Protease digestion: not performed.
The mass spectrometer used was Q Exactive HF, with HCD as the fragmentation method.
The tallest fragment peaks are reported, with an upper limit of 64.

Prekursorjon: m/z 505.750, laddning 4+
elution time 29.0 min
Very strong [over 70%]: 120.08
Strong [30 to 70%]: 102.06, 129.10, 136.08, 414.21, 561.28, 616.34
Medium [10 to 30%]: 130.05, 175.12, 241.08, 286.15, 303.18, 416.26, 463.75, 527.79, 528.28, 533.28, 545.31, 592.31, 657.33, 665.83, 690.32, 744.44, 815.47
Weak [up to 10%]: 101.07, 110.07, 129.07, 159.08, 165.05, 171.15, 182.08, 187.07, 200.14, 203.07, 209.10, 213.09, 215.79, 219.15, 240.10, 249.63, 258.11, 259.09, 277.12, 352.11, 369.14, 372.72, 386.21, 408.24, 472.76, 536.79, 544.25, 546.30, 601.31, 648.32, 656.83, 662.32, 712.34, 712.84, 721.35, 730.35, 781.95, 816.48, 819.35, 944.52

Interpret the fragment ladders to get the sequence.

With a charge of 4+, the precursor at m/z 505.750 amounts to 2018.971 Da as a neutral molecule.

Start at 19.018 (water plus a proton) and follow the y series from the C-terminus:
y1 175.12: +156.10 = R
y2 303.18: +128.06 = Q
y3 416.26: +113.08 = L/I
y4 545.31: +129.05 = E
y5 616.34: +71.03 = A
y6 744.44: +128.10 = K
y7 815.47: +71.03 = A
y8 944.52: +129.05 = E
Whole peptide (MH+) minus the last y ion: 1075.46 = a stretch of undetermined residues

The b-ion series, read from the N-terminus, with a start of 1.007 (one proton):
b2 286.15: +285.14 = a gap, perhaps E + R, or V + W
b3 414.21: +128.06 = Q
b4 561.28: +147.07 = F
b5 690.32: +129.04 = E

b 690.32 plus y 944.52 differs from the neutral mass plus two protons by 386.15 = a stretch of undetermined residues

That gives <gap 285.14>QFE<gap 386.15>EAKAELQR; these steps do not settle the rest. Each L may be isoleucine.

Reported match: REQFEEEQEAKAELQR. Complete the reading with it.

RE accounts for the 285.14 gap (calc. 285.144).
EEQ accounts for the 386.15 gap (calc. 386.144).
Calculated mass 2018.966 Da; observed 2018.971 Da.

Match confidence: near certain, 99%
Matched peaks:
  101.07 immonium Q
  102.06 immonium E
  120.08 immonium F
  175.12 y1
  200.14 int(AK)
  240.10 int(EQ-H2O)
  241.08 int(EE-H2O)
  258.11 int(EQ)
  259.09 int(EE)
  277.12 int(FE)
  286.15 b2
  303.18 y2
  372.72 y6(2+)
  386.21 a3
  408.24 y7(2+)
  414.21 b3
  416.26 y3
  463.75 y8-H2O(2+)
  472.76 y8(2+)
  527.79 y9-H2O(2+)
  528.28 y4-NH3
  533.28 a4
  536.79 y9(2+)
  544.25 b4-NH3
  545.31 y4
  561.28 b4
  592.31 y10-H2O(2+)
  601.31 y10(2+)
  616.34 y5
  656.83 y11-H2O(2+)
  657.33 y11-NH3(2+)
  662.32 a5
  665.83 y11(2+)
  690.32 b5
  721.35 y12-H2O(2+)
  730.35 y12(2+)
  744.44 y6
  815.47 y7
  944.52 y8